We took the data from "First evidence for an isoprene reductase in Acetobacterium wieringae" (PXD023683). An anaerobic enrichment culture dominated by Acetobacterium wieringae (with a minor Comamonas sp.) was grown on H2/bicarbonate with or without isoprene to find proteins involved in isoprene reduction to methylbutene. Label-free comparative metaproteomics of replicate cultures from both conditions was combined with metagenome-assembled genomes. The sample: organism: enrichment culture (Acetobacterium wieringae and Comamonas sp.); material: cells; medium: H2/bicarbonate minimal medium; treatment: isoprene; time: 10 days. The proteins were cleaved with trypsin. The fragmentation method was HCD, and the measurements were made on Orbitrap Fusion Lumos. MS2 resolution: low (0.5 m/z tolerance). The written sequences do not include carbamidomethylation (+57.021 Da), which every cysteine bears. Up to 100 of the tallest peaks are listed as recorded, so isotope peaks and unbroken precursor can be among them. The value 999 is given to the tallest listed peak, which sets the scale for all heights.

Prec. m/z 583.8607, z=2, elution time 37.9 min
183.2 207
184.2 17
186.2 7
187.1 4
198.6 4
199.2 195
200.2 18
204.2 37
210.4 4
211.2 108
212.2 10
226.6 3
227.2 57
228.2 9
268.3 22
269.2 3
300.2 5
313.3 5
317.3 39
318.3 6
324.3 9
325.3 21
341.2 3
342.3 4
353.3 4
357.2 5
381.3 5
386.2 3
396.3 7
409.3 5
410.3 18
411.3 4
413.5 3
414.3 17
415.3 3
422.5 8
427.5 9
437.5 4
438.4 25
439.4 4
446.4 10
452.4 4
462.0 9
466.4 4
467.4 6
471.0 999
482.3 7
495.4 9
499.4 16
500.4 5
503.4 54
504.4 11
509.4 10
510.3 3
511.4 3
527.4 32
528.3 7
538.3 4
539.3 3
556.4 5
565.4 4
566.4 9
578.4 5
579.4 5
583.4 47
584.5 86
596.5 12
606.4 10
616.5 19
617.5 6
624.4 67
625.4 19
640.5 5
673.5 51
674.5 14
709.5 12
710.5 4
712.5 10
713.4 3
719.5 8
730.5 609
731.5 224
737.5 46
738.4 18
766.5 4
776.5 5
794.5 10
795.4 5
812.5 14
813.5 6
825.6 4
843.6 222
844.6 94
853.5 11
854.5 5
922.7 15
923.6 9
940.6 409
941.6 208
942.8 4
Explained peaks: 199.2: a2; 204.2: y2; 227.2: b2; 317.3: y3; 471.0: y10(2+); 503.4: y5; 504.4: y5+i; 527.4: y11(2+); 673.5: y7; 674.5: y7+i; 730.5: y8; 731.5: y8+i; 843.6: y9; 844.6: y9+i; 940.6: y10; 941.6: y10+i
ID: LIPLGGLGEIGK
Estimated probability: 0.99
Formula: C54H95N13O15
Error: -0.2 ppm
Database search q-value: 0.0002
Observed mass: 1165.707 Da
Residues the ladder does not order: G6-L7, G8-E9, G11-K12